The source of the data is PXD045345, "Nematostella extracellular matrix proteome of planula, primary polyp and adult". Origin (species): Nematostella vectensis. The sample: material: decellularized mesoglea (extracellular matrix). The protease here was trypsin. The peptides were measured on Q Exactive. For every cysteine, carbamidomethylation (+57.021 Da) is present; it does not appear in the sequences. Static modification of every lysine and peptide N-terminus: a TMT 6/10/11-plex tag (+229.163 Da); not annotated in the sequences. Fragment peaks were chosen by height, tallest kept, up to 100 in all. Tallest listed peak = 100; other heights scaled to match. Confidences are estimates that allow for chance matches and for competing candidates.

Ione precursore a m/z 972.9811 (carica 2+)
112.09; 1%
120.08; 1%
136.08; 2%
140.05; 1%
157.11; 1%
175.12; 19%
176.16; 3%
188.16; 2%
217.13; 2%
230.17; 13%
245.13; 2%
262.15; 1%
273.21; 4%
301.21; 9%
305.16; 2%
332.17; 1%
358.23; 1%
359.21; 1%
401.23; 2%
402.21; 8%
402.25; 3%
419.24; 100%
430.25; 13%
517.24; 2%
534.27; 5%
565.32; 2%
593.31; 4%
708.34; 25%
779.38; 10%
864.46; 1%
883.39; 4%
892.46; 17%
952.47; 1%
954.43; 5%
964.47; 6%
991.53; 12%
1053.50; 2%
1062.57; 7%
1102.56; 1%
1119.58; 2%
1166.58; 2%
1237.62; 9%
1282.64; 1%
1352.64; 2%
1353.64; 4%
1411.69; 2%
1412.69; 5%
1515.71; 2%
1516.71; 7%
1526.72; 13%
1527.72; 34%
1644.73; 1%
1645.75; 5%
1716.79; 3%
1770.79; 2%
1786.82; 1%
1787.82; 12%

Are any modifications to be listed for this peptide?
No, there is none to report.

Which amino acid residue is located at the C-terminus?
Arginine, written R.

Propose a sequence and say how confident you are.
1. AEYDALVAGYEDPFR (very strong, 99%)

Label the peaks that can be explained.
112.09 = immonium R-NH3, 120.08 = immonium F, 136.08 = immonium Y, 157.11 = y_1-H2O, 175.12 = y_1, 217.13 = int. PF-CO, 230.17 = cleaved tag, 245.13 = int. PF, 273.21 = a_1, 301.21 = b_1, 305.16 = y_2-NH3, 401.23 = y_3-H2O, 402.21 = y_3-NH3, 402.25 = a_2, 419.24 = y_3, 430.25 = b_2, 517.24 = y_4-NH3, 534.27 = y_4, 565.32 = a_3, 593.31 = b_3, 708.34 = b_4, 779.38 = b_5, 864.46 = a_6, 883.39 = y_7, 892.46 = b_6, 954.43 = y_8, 964.47 = prec-NH3++, 991.53 = b_7, 1053.50 = y_9, 1062.57 = b_8, 1119.58 = b_9, 1166.58 = y_10, 1237.62 = y_11, 1282.64 = b_10, 1352.64 = y_12, 1411.69 = b_11, 1515.71 = y_13, 1526.72 = b_12

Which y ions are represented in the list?
y1, y3, y4, y7, y8, y9, y10, y11, y12 and y13.

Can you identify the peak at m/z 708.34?
m/z 708.34 = b_4; the first 4 residues (AEYD), charge 1+.

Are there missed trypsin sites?
Count: 0.

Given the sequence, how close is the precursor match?
Calculation gives m/z 972.9807, hence an error of +0.4 ppm.